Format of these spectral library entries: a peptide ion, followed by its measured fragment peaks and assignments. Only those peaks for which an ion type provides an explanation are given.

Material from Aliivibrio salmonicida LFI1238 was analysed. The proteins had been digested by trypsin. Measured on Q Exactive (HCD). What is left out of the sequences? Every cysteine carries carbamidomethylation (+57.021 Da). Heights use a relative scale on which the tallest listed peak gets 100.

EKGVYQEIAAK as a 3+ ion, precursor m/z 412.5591
- 86.097	27 imm(L/I)
- 101.071	13 imm(Q)
- 101.108	2 imm(K)
- 102.055	9 a_1
- 129.102	39 y_1-H2O
- 130.086	11 y_1-NH3
- 136.076	100 imm(Y)
- 147.113	25 y_1
- 157.097	2 internal-GV
- 157.134	2 internal-IA-CO
- 185.128	4 internal-IA
- 200.139	5 y_2-H2O
- 215.139	2 internal-EI-CO
- 218.150	16 y_2
- 240.134	14 b_2-H2O
- 243.134	2 internal-EI
- 258.145	7 b_2
- 289.187	20 y_3
- 292.129	4 internal-YQ
- 296.160	4 internal-EIA-H2O
- 297.154	3 b_3-H2O
- 314.171	2 internal-EIA
- 386.239	2 a_4
- 396.224	16 b_4-H2O
- 402.271	12 y_4
- 414.233	4 b_4
- 513.305	3 y_5-H2O
- 531.317	8 y_5
- 559.287	4 b_5-H2O
- 642.345	8 y_6-NH3
- 659.370	3 y_6
Match confidence: 99%